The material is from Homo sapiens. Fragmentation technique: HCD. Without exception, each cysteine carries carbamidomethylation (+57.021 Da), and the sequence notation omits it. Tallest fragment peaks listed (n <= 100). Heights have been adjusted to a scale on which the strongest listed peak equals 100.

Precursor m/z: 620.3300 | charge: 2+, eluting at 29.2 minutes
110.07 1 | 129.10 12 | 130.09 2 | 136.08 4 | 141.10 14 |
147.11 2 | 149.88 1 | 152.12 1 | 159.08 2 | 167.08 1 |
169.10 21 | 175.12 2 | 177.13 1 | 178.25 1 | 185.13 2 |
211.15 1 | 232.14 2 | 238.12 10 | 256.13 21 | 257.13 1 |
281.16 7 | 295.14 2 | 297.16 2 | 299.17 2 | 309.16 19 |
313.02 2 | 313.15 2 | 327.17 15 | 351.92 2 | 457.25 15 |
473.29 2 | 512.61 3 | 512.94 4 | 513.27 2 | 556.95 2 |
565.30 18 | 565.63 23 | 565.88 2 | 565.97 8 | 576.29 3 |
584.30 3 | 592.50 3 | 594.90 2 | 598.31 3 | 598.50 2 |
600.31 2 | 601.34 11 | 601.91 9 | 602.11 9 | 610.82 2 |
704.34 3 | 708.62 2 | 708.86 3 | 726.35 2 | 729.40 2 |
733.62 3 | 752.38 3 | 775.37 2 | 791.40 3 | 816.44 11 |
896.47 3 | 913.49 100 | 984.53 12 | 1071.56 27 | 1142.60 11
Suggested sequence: PASAPSQGALQGR (high, 99%)
PTMs: none; Molecular formula: C51H86N18O18; Calculated monoisotopic mass: 1238.6367 Da; Explained intensity: 65%; Species: Homo sapiens; Measured neutral mass: 1238.645 Da; Order taken from the database: G8-A9, L10-Q11
Peak labels:
  141.10 a2
  159.08 internal AS
  169.10 b2
  175.12 y1
  185.13 internal AL
  232.14 y2
  238.12 b3-H2O
  256.13 b3
  295.14 internal PSQ-H2O
  299.17 a4
  309.16 b4-H2O
  313.15 internal PSQ
  327.17 b4
  457.25 y9^2
  473.29 y4
  601.34 y6
  729.40 y7
  816.44 y8
  896.47 y9-NH3
  913.49 y9
  984.53 y10
  1071.56 y11
  1142.60 y12